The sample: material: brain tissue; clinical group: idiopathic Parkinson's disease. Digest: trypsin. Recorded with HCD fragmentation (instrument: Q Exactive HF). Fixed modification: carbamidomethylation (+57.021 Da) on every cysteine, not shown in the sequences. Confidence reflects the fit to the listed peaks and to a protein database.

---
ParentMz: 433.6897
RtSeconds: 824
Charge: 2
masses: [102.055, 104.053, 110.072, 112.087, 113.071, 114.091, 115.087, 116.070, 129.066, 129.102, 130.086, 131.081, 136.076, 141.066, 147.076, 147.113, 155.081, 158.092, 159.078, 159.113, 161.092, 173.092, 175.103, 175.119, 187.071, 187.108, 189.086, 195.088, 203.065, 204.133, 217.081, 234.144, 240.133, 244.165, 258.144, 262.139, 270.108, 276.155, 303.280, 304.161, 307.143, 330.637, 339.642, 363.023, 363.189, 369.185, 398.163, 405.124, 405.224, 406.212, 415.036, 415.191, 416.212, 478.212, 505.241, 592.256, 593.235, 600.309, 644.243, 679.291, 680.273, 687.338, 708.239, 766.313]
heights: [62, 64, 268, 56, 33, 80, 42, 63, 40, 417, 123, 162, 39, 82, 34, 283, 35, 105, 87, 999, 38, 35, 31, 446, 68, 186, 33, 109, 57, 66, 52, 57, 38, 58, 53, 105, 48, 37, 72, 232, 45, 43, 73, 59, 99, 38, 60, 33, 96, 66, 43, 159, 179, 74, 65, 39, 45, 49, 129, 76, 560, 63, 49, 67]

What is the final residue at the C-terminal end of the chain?
Lysine (K)

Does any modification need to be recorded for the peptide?
Negative.

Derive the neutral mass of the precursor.
Result 865.365 Da; calc: (m/z − 1.00728) × 2.

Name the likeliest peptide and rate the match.
SVSDDSEK
P(correct): 0.99

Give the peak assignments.
102.055 imm(E) | 129.102 y1-H2O | 130.086 y1-NH3 | 147.113 y1 | 159.113 a2 | 187.108 b2 | 258.144 y2-H2O | 276.155 y2 | 363.189 y3 | 405.124 int. SDDS | 478.212 y4 | 593.235 y5 | 680.273 y6

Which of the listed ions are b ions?
b2.